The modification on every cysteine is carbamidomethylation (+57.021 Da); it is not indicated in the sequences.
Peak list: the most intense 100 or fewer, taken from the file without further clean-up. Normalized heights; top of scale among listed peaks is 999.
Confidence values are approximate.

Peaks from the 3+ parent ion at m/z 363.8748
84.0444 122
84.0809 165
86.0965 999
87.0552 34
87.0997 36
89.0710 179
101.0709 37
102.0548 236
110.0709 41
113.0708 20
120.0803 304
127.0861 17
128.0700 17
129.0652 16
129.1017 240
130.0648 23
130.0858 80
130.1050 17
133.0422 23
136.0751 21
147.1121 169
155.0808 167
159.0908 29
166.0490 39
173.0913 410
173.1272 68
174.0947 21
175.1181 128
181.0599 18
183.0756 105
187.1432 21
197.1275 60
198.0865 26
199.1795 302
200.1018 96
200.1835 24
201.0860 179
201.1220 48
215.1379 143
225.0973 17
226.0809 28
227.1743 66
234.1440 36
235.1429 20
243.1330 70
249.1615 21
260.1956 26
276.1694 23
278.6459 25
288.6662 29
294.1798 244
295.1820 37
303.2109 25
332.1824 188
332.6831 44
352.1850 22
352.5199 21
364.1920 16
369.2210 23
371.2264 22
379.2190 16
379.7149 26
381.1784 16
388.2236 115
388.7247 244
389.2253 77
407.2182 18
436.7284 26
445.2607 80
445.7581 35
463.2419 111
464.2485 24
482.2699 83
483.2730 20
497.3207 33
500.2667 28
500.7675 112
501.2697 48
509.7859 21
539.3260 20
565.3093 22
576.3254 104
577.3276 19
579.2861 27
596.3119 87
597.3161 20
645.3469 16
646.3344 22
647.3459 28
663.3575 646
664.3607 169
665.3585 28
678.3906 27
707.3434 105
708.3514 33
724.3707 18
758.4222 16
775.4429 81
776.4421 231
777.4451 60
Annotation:
m/z 175.1181: y1+
m/z 303.2109: y2+
m/z 463.2419: y3+
m/z 576.3254: y4+
m/z 288.6662: y4++
m/z 663.3575: y5+
m/z 332.1824: y5++
m/z 776.4421: y6+
m/z 388.7247: y6++
m/z 445.2607: y7++
m/z 509.7859: y8++
m/z 201.0860: b2+
m/z 645.3469: y5-H2O+
m/z 646.3344: y5-NH3+
m/z 379.7149: y6-H2O++
m/z 183.0756: b2-H2O+
m/z 173.0913: a2+
m/z 173.1272: internal IS-CO
m/z 199.1795: internal II-CO
m/z 201.1220: internal IS
m/z 215.1379: internal EI-CO
m/z 227.1743: internal II
m/z 243.1330: internal EI
m/z 84.0444: immonium E-H2O
m/z 84.0809: immonium K-NH3
m/z 86.0965: immonium L/I
m/z 102.0548: immonium E
m/z 133.0422: immonium C(cam)
m/z 87.0997: immonium L/I isotope
m/z 174.0947: a2+ isotope
m/z 200.1835: internal II-CO isotope
m/z 332.6831: y5++ isotope
m/z 389.2253: y6++ isotope
m/z 445.7581: y7++ isotope
m/z 464.2485: y3+ isotope
m/z 577.3276: y4+ isotope
m/z 664.3607: y5+ isotope
m/z 665.3585: y5+ 2nd isotope
m/z 777.4451: y6+ isotope
Call: AEIISLCKR
Reliability: almost certain
Not ruled out: none close
Modifications: only the fixed ones
Elemental formula: C46H84N14O14S
Protein match: Serrate RNA effector molecule homolog (Srrt, Q99MR6)
Protein's organism: Mus musculus
Observed mass: 1088.603 Da

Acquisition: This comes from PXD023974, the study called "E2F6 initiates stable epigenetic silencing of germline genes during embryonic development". The sample was sourced from Mus musculus. Sample conditions: strain: E14TG2a embryonic stem cells; material: nuclear extract; genotype: 3xHA-E2F6 expressing; treatment: anti-HA immunoprecipitation. MS instrument: Q Exactive Plus.